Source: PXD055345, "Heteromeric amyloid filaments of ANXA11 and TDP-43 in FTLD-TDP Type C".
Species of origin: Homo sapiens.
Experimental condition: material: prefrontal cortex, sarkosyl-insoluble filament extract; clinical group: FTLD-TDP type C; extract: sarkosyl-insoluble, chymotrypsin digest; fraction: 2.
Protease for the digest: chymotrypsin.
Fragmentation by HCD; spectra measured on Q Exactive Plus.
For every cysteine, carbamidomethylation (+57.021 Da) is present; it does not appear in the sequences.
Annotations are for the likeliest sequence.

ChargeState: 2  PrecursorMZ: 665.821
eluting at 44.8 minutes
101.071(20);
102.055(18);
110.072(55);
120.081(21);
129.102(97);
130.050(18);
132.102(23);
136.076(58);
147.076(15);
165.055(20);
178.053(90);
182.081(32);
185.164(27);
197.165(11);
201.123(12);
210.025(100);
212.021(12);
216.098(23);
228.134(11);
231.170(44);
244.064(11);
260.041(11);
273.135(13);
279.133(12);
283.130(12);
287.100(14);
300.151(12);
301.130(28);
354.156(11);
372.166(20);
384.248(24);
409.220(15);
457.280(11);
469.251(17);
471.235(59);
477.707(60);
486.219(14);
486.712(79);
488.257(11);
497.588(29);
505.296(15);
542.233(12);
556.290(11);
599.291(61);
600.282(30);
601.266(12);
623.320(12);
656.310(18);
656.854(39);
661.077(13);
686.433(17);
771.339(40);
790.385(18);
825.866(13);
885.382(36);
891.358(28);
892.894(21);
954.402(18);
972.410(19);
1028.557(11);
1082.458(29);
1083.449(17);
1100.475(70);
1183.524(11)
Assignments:
- 132.102: y1
- 231.170: y2
- 301.130: b2
- 372.166: b3
- 471.235: b4
- 599.291: b5
- 656.310: b6
- 771.339: b7
- 885.382: b8
- 972.410: b9
- 486.712: b9^2+
- 1100.475: b10
- 354.156: b3-H2O
- 954.402: b9-H2O
- 477.707: b9-H2O^2+
- 1082.458: b10-H2O
- 1083.449: b10-NH3
- 542.233: b10-NH3^2+
- 273.135: a2
- 216.098: int(SQ)
- 228.134: int(VQ)
- 287.100: int(GDN)
- 101.071: Imm-Q
- 110.072: Imm-H
- 136.076: Imm-Y
Top hit: HYAVQGDNSQVL [99%]
Modifications: none
Chemical formula: C57H87N17O20
Intensity explained: 48%
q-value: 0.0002
Protein: 85/88 kDa calcium-independent phospholipase A2 (PLA2G6, O60733)
Protein positions: 191-202
Species: Homo sapiens
Precursor neutral mass: 1329.627 Da
Order not fixed by the main ion series: H1-Y2